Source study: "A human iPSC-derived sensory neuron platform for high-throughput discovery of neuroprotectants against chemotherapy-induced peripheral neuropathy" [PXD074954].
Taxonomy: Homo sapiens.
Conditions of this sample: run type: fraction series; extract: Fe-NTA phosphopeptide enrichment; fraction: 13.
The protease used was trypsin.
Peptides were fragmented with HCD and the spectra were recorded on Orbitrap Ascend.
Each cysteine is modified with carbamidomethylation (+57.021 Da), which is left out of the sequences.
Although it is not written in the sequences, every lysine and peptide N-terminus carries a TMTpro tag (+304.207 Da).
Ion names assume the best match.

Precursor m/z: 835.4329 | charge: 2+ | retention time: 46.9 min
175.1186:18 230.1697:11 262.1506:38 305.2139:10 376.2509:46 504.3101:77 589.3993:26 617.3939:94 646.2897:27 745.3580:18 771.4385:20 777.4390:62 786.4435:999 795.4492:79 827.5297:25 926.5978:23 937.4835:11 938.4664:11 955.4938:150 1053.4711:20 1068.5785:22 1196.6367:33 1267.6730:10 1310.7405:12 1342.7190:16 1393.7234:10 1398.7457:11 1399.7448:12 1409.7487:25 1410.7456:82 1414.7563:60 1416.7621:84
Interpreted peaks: 175.12 -> y1 +R | 262.15 -> y2 +S | 1053.47 -> y10 | 376.25 -> b1 +A | 504.31 -> b2 +Q | 617.39 -> b3 +I | 827.53 -> b5 +PI | 926.60 -> b6 +V | 646.29 -> y7-H3PO4 | 745.36 -> y8-H3PO4 | 955.49 -> y10-H3PO4 | 1068.58 -> y11-H3PO4 | 1196.64 -> y12-H3PO4 | 1310.74 -> b11-H3PO4 | 589.40 -> a3 | 786.44 -> p-H3PO4 2+ | 305.21 -> whole tag
Sequences that fit:
- AQIPIVGS[Phospho]NGSSR, about even, 50%
- AQIPIVGSNGS[Phospho]SR, about even, 45%
The fragments leave the site open.
From protein: Sodium- and chloride-dependent glycine transporter 1 (SLC6A9, P48067)
Position in protein: 688-700
Taxon: Homo sapiens
Neutral mass: 1668.851 Da